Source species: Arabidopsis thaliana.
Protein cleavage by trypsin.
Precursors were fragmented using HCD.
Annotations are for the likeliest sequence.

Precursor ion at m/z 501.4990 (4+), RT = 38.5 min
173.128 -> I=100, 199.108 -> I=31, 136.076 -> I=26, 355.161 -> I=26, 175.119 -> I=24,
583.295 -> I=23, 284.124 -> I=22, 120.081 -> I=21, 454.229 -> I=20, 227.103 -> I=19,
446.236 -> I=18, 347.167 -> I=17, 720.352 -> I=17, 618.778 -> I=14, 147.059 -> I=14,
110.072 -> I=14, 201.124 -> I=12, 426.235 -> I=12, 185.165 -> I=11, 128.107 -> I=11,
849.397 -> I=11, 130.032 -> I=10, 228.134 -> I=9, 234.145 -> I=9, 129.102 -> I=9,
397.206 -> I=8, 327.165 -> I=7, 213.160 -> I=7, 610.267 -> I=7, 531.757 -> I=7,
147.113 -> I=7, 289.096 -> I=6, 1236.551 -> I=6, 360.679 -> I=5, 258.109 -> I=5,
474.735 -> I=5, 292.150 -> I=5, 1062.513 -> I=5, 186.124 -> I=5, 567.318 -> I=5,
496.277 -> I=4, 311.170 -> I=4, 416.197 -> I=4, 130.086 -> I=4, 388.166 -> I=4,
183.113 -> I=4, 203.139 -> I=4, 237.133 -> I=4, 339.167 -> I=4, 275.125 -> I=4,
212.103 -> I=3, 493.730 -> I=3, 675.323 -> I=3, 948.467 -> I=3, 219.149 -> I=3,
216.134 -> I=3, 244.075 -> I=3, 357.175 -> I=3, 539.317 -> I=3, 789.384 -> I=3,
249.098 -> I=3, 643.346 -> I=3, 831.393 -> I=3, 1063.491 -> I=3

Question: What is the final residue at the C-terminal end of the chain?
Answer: R, that is, arginine.

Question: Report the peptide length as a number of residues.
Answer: It contains 18 residues.

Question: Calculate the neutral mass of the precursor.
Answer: Mass (neutral) 2001.967 Da, computed as (m/z − 1.00728) × 4.

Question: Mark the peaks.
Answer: imm(H) = 110.072, a2 = 173.128, y1 = 175.119, b2-H2O = 183.113, internal VI-CO = 185.165, internal PE-CO = 199.108, b2 = 201.124, internal VI = 213.160, internal PE = 227.103, internal GAV = 228.134, internal HV = 237.133, internal EGA = 258.109, internal HH = 275.125, internal PEG = 284.124, internal C(pam)N = 289.096, y5²⁺ = 292.150, y3 = 347.167, internal PEGA = 355.161, internal EGAV = 357.175, y6²⁺ = 360.679, internal C(pam)NV = 388.166, internal IPEG = 397.206, y7-H2O²⁺ = 416.197, y4 = 446.236, internal PEGAV = 454.229, y8²⁺ = 474.735, y9²⁺ = 531.757, y5 = 583.295, y10-NH3²⁺ = 610.267, y10²⁺ = 618.778, y11²⁺ = 675.323, y6 = 720.352, y7-H2O = 831.393, y7 = 849.397, y8 = 948.467, y9 = 1062.513, y10 = 1236.551

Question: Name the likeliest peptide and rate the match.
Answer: SIPEGAVIC(pam)NVEHHVGDR (0.90)

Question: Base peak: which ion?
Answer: What appears at m/z 173.128 is a2, namely the first 2 residues (SI), charge 1+, minus CO.

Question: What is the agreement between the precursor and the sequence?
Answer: Since the calculated m/z is 501.4995, the error works out to -1.1 ppm.